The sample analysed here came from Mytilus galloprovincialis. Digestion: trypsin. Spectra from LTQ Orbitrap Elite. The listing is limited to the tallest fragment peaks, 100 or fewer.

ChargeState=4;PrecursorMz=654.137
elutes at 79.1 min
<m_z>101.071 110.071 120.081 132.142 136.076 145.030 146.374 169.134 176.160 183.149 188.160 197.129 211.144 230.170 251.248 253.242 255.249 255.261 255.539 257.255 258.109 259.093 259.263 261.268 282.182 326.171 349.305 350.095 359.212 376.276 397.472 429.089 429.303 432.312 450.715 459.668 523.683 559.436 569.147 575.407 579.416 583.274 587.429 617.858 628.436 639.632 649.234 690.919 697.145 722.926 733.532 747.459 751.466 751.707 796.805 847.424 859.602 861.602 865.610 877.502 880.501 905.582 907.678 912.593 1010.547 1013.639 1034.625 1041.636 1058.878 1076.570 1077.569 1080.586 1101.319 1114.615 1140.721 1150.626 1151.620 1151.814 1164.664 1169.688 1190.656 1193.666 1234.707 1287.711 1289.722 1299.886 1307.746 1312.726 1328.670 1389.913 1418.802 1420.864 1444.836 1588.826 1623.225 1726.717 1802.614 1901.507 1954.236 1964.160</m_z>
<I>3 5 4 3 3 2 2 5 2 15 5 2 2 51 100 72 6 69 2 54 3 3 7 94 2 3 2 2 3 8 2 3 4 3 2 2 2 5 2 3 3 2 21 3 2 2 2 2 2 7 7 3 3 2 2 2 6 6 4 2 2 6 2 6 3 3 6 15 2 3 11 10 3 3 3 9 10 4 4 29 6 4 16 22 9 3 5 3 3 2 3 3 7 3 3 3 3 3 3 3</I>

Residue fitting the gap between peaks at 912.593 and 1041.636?
Here the gap is 129.043, a match for glutamate (E) with its residue mass of 129.043.

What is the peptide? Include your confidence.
{"[TMT6plex]-K[TMT6plex]PVEEQPIAEEGDK[TMT6plex]K[TMT6plex]": "high, 99%"}

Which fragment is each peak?
- immonium Q, 101.071
- cleaved tag, 230.170
- y1+, 376.276
- a1+, 559.436
- b1+, 587.429
- y7++, 617.858
- y9++, 722.926
- y2+, 733.532
- y4+, 905.582
- b4+, 912.593
- a5+, 1013.639
- y5+, 1034.625
- b5+, 1041.636
- b6+, 1169.688
- y7+, 1234.707
- y9+, 1444.836

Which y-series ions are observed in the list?
y1, y2, y4, y5, y7 and y9.